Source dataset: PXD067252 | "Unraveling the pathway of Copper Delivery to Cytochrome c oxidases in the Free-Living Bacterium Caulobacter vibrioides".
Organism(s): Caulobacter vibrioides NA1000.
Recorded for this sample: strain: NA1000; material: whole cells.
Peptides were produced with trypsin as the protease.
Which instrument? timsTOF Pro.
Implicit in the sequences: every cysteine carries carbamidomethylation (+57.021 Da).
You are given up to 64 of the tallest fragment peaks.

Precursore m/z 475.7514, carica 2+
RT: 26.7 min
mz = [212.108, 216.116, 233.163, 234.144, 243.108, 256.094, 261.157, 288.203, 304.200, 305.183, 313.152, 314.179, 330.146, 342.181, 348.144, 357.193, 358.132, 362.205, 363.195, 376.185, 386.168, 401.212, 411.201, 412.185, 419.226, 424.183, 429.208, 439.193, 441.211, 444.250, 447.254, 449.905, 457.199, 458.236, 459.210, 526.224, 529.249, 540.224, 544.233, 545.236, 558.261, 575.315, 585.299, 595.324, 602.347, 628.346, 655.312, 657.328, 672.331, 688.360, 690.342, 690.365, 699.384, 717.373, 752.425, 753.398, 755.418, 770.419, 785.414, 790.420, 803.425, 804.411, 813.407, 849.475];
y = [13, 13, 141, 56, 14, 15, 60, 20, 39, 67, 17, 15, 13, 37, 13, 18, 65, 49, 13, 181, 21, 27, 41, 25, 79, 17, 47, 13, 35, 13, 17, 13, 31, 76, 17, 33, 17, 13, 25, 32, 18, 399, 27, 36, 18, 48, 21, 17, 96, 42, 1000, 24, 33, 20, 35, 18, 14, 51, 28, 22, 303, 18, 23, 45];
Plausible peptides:
#1 FLDVGGGASK [0.99]
Mods: none; Intensity explained: 68%; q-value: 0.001; Species: Caulobacter vibrioides; Cleavage: one end was not made by the enzyme; Stretches of unproven order: V4-G5, S9-K10
Matched peaks: [(234.144, "y2"), (305.183, "y3"), (362.205, "y4"), (419.226, "y5"), (575.315, "y7"), (690.342, "y8"), (803.425, "y9"), (261.157, "b2"), (376.185, "b3"), (401.212, "y5-H2O"), (458.236, "y6-H2O"), (672.331, "y8-H2O"), (785.414, "y9-H2O"), (233.163, "a2"), (243.108, "internal-GGGA")]